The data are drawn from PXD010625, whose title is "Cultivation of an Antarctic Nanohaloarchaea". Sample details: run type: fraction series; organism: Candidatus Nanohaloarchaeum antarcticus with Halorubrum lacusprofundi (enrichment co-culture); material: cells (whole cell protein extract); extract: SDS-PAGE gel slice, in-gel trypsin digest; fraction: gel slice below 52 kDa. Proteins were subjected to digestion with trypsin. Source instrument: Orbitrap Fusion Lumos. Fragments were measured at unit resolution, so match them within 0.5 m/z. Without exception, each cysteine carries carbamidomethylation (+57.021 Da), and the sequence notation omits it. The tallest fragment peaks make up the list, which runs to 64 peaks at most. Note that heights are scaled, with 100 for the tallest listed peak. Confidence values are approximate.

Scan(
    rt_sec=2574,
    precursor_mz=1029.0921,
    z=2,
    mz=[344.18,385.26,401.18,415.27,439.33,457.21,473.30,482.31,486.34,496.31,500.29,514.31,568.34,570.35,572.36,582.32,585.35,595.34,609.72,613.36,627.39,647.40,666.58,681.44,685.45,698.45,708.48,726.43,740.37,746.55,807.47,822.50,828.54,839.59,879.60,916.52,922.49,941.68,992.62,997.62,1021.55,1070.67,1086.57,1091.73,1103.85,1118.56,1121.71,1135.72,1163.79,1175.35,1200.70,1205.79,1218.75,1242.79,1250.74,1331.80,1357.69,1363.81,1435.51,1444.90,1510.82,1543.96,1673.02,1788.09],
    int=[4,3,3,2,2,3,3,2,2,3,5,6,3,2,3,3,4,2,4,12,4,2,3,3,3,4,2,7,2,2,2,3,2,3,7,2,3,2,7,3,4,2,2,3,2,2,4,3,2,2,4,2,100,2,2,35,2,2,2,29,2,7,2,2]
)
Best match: IGVDEVILPEIGHLVGLAGR, 0.99
Formula: C93H157N25O27 | Precursor error: +0.8 ppm | Intensity explained: 73% | Measured neutral mass: 2056.170 Da | Residues whose order the peaks leave open: I1-V3, G16-R20
Fragment annotation:
1218.75	y12
1331.80	y13
1444.90	y14
613.36	b6
726.43	b7
992.62	y10
1543.96	y15
879.60	y9
514.31	b5
1121.71	y11
1200.70	y12-H2O
585.35	a6
698.45	a7
839.59	b8
496.31	b5-H2O
822.50	y8
685.45	y7
473.30	y5
385.26	b4
666.58	y13++
572.36	y6
595.34	b6-H2O
1788.09	y17
1673.02	y16
486.34	a5
708.48	b7-H2O